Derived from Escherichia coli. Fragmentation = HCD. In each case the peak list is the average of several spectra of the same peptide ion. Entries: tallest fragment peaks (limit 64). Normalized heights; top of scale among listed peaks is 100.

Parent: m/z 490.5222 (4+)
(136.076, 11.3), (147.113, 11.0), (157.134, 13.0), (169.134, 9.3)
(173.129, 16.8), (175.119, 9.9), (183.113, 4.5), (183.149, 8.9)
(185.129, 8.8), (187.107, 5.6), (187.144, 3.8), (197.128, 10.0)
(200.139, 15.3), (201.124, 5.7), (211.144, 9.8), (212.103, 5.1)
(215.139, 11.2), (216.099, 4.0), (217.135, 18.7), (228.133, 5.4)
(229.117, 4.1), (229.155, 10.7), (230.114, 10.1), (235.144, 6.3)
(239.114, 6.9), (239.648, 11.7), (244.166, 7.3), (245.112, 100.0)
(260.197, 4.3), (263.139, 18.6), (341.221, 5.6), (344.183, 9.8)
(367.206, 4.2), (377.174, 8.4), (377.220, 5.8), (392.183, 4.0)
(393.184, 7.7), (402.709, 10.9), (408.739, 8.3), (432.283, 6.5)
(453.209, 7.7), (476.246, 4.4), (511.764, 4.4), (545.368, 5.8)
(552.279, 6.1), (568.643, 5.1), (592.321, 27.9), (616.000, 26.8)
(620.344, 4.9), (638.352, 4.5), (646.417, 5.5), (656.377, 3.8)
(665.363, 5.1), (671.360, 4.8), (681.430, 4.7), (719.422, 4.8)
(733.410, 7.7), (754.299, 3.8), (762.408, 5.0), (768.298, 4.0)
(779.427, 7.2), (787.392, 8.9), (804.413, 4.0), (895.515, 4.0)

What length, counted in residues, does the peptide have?
17 residues in total.

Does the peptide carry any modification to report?
No, none to report.

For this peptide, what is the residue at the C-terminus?
Arginine, R.

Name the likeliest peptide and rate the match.
LAALRQQGVAFPNDFRR
Confidence: 0.99

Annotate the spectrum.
{"a(2)": 157.134, "y(1)": 175.119, "b(2)": 185.129, "internal-GVA": 228.133, "y(3)++": 239.648, "y(6)++": 402.709, "y(7)++": 476.246, "y(8)++": 511.764, "y(14)+++": 568.643, "y(15)+++": 592.321, "y(16)+++": 616.000, "y(6)-NH3": 787.392, "y(6)": 804.413}

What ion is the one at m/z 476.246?
The peak at m/z 476.246 is y(7)++: the last 7 residues (FPNDFRR), charge 2+.

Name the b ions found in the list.
b2.

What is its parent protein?
Lysine--tRNA ligase, heat inducible (lysU, P0A8N5), residues 26 to 42.

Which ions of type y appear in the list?
y1, y3, y6, y7, y8, y14, y15 and y16.